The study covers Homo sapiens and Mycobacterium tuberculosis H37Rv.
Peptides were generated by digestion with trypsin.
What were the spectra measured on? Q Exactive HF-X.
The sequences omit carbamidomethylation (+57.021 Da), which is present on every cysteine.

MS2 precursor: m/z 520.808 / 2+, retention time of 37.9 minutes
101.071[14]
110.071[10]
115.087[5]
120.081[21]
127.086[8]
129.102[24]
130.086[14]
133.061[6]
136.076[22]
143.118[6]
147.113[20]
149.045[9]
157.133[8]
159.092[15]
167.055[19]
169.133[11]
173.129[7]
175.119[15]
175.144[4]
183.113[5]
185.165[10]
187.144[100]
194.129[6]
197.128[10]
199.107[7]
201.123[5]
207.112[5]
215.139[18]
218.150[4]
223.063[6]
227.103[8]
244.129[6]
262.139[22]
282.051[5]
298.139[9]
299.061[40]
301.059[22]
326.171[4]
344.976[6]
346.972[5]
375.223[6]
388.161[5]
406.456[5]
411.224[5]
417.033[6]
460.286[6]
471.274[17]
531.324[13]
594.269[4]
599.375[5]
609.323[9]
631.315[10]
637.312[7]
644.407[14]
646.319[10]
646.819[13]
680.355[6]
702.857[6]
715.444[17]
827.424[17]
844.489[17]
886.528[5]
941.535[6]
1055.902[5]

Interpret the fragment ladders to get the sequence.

The precursor at m/z 520.808, charge 2+, has a neutral mass of 1039.601 Da.

y ions: C-terminus first, starting mass water plus a proton (19.018):
y1 175.119: +156.101 = R
y ion 460.286: +285.167 = a gap, perhaps V + W
y ion 531.324: +71.038 = A
y ion 644.407: +113.083 = L/I
y ion 715.444: +71.037 = A
y ion 844.489: +129.045 = E
y ion 941.535: +97.046 = P
Gap from the last y ion to MH+: 99.07 = V

Here is the b series, read from the N-terminus and starting from a proton (1.007):
b2 197.128: +196.121 = a gap, perhaps P + V
b3 326.171: +129.043 = E

These steps get as far as VPEALA[285.167 Da]R, leaving the gaps open. Mass does not tell L from I, so L stands for either.

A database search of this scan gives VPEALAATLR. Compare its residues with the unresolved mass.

285.167 = ATL (calculated 285.169)
Calculated mass 1039.603 Da; observed 1039.601 Da.

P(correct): 99%
Labelled peaks:
- a2, 169.13
- y1, 175.12
- b2, 197.13
- b3, 326.17
- y4, 460.29
- y9^2+, 471.27
- y5, 531.32
- y6, 644.41
- y7, 715.44
- y8, 844.49
- y9, 941.54